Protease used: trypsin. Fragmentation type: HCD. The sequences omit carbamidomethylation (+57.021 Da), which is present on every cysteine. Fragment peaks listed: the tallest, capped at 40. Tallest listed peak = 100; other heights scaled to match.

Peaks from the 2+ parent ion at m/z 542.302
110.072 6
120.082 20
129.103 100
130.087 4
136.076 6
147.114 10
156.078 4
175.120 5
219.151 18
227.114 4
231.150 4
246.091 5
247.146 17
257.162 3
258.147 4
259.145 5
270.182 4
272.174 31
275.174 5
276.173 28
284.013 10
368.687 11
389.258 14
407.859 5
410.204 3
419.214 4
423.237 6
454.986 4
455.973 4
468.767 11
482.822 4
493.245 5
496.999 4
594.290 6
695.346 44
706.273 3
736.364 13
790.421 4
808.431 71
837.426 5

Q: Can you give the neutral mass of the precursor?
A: M = (m/z − 1.00728) × 2 = 1082.589 Da.

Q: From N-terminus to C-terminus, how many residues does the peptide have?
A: A total of 9 residues.

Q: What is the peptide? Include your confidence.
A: FKITTSMQK
ID confidence: almost certain, 99%

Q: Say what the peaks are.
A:
120.082 → immonium F
129.103 → y(1)-H2O
130.087 → y(1)-NH3
147.114 → y(1)
257.162 → y(2)-H2O
258.147 → y(2)-NH3
259.145 → b(2)-NH3
275.174 → y(2)
276.173 → b(2)
389.258 → b(3)
468.767 → y(8)++
493.245 → y(4)
594.290 → y(5)
695.346 → y(6)
790.421 → y(7)-H2O
808.431 → y(7)

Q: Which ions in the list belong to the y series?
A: y1, y2, y4, y5, y6, y7 and y8.

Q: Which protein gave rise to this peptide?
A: Cullin-2 (CUL2, Q13617), residues 651 to 659.